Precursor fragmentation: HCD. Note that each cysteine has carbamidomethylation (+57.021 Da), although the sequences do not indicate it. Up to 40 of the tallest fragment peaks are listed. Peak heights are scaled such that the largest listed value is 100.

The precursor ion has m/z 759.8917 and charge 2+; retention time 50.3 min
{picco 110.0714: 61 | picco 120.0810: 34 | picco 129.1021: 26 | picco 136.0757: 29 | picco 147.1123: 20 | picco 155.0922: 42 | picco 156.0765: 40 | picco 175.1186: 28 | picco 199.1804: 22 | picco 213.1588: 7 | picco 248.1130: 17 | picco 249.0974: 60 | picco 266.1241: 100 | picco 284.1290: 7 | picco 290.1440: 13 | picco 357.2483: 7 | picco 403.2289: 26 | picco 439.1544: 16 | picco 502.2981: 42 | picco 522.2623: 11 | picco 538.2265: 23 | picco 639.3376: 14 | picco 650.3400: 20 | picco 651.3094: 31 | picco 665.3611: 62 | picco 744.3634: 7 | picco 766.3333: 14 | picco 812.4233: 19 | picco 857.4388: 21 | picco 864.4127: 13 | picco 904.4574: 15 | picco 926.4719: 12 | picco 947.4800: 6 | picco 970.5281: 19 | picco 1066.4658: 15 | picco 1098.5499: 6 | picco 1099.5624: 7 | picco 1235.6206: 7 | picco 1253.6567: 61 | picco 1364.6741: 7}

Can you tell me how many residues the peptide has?
The peptide has 13 residues.

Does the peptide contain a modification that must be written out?
No reportable modification.

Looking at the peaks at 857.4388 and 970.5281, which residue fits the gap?
Between the peaks lies a gap of 113.0893, matching leucine or isoleucine (L/I), for which the residue mass is 113.0841.

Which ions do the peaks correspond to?
| m/z | ion |
|---|---|
| 110.07 | imm. H |
| 120.08 | imm. F |
| 156.08 | y1 |
| 248.11 | b2-H2O |
| 249.10 | b2-NH3 |
| 266.12 | b2 |
| 744.36 | y6 |
| 857.44 | y7 |
| 904.46 | b8 |
| 970.53 | y8 |
| 1235.62 | b11 |
| 1253.66 | y11 |
| 1364.67 | y12-NH3 |

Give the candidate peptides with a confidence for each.
HQPADLLEFALQH (0.90)

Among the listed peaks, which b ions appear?
b2, b8 and b11.

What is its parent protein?
cAMP-dependent protein kinase type II-beta regulatory subunit (PRKAR2B, P31323), residues 23 to 35.

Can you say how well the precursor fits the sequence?
The error is +4.1 ppm relative to the theoretical m/z of 759.8886.